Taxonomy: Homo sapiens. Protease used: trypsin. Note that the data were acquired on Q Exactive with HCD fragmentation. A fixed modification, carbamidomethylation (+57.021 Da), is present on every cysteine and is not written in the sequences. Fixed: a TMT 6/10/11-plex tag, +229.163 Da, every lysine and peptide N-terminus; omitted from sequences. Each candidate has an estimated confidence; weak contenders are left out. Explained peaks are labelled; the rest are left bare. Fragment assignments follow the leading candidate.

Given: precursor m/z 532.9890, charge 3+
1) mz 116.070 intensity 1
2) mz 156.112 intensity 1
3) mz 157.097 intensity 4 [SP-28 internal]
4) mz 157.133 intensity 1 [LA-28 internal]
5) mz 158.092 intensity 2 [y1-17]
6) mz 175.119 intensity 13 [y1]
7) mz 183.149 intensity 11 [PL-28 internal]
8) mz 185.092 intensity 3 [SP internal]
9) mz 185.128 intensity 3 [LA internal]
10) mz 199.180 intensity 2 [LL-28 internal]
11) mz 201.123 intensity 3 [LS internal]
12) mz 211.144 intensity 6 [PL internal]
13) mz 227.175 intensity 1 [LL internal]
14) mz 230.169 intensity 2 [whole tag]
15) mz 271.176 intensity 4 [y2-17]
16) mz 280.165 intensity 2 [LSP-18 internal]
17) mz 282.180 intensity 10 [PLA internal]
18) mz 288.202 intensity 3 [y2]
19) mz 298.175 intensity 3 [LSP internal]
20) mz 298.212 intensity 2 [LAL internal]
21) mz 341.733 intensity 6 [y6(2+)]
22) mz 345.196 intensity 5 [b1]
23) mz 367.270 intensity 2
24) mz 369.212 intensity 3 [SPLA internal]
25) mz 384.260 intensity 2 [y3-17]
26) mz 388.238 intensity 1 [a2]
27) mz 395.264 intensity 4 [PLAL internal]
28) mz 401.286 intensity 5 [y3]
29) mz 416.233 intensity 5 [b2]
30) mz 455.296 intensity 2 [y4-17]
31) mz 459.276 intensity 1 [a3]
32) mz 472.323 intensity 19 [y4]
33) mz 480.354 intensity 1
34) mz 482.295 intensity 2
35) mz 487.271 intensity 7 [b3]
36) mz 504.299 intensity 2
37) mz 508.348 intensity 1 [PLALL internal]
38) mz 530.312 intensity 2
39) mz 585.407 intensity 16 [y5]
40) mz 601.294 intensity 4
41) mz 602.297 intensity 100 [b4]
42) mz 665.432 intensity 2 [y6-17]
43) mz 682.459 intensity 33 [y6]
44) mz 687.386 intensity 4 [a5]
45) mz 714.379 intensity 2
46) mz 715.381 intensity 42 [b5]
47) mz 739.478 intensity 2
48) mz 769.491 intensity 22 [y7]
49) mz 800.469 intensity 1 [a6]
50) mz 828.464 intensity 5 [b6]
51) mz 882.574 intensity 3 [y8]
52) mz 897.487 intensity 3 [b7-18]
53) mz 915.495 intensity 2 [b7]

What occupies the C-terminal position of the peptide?
Arginine (R).

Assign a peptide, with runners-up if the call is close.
{"DAADLLSPLALLR": "99%"}

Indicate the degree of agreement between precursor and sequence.
Using the theoretical m/z of 532.9889, one obtains an error of +0.1 ppm.